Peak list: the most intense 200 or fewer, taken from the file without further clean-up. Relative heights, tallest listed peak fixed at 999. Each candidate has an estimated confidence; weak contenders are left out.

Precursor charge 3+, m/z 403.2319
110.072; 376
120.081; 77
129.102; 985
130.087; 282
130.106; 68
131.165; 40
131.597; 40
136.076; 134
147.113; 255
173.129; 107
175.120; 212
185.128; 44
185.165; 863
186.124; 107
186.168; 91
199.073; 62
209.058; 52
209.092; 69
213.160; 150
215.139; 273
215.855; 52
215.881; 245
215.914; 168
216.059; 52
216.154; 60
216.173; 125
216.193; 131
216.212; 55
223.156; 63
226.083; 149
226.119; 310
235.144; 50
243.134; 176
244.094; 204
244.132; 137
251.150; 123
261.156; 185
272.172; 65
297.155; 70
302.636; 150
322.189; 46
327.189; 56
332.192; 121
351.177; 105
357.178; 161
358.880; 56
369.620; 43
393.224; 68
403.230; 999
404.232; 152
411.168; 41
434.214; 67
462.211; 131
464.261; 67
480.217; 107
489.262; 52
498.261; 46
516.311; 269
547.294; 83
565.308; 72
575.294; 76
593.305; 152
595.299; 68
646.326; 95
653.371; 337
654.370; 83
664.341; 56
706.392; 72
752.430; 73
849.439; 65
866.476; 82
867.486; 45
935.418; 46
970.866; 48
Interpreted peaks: 110.072 imm. H; 129.102 y1-H2O; 130.087 y1-NH3; 130.106 y1-H2O+i; 147.113 y1; 185.165 a2; 186.168 a2+i; 213.160 b2; 244.132 y2-NH3; 261.156 y2; 322.189 int HIA; 327.189 y6(2+); 332.192 y3; 351.177 int NVH; 357.178 int LEN; 393.224 int HIAA; 403.230 p(3+); 464.261 int NVHI; 480.217 int ENVH; 489.262 y9-H2O(2+); 498.261 y9(2+); 516.311 y5; 653.371 y6; 654.370 y6+i; 752.430 y7; 849.439 y8-NH3; 866.476 y8; 867.486 y8+i
Rank 1: VLENVHIAANK (confidence 0.99)
Molecular formula: C53H90N16O16; Organism: Brachypodium distachyon; Residues whose order the peaks leave open: V1-L2, I7-A8

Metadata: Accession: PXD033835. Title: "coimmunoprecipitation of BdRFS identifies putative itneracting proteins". Sample organism: Brachypodium distachyon. Conditions of this sample: material: leaf; health: healthy; extract: co-immunoprecipitation eluate, in-gel trypsin digest. Digested with trypsin. Mass spectrometer Q Exactive HF, fragmentation HCD.